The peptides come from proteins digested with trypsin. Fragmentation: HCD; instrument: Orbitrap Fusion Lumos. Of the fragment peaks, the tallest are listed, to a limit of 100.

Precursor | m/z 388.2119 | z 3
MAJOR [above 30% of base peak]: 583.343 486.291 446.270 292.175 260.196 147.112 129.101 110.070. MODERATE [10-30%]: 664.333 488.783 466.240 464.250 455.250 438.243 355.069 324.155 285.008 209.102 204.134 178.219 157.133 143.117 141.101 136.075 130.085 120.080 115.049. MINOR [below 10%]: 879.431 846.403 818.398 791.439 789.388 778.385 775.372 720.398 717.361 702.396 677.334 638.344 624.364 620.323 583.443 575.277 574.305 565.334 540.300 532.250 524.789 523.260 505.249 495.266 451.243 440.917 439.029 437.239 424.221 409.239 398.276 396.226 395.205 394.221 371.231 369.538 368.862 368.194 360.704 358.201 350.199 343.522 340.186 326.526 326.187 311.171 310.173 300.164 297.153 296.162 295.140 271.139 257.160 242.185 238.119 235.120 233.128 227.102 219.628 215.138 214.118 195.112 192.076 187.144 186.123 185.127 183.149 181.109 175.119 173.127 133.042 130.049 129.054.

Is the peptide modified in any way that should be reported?
The answer is yes: acetylation on the N-terminus and a diglycine remnant of ubiquitin on K2.

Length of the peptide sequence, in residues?
The peptide is 9 residues long.

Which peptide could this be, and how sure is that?
(ac)-SK(gg)AHPPELK (prob. 0.99)

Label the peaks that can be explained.
147.112: y_1, 260.196: y_2, 486.291: y_4, 583.343: y_5, 292.175: y_5++, 720.398: y_6, 360.704: y_6++, 791.439: y_7, 396.226: y_7++, 130.049: b_1, 677.334: b_5, 129.101: y_1-H2O, 130.085: y_1-NH3, 242.185: y_2-H2O, 371.231: y_3-H2O, 565.334: y_5-H2O, 702.396: y_6-H2O, 324.155: int PPE, 340.186: int PEL, 437.239: int PPEL, 451.243: int K(gg)AH, 110.070: immonium H

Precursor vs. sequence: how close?
Taking 388.2120 as the calculated m/z, the error equals -0.3 ppm.